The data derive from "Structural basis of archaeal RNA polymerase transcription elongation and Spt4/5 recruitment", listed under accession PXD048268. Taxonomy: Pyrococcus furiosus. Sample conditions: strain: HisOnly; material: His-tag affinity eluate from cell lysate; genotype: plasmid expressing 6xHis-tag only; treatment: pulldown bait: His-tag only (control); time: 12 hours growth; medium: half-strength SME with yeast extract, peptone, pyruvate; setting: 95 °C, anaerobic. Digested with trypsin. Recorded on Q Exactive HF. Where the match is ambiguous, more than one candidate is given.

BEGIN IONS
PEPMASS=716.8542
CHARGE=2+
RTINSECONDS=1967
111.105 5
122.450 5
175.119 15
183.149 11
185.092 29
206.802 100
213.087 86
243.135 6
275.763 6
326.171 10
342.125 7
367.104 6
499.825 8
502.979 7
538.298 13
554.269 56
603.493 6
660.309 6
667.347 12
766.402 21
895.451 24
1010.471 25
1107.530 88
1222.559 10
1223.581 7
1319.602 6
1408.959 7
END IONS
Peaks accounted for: y9+ (1107.530) | internal PD (213.087) | y9++ (554.269) | internal PD-CO (185.092) | y8+ (1010.471) | y7+ (895.451) | y6+ (766.402) | y1+ (175.119) | y4+ (538.298) | y5+ (667.347) | a2+ (183.149) | y10+ (1222.559) | b3+ (326.171) | y11+ (1319.602) | y11++ (660.309) | internal EI (243.135)
Putative peptide: IPDPDEVEISYR (confidence 99%)
Chemical formula: C63H97N15O23 | Precursor mass error: +4.0 ppm | Intensity explained: 72% | Bond coverage: 9 of 11 | Taxon: Pyrococcus furiosus | Order taken from the database: I9-Y11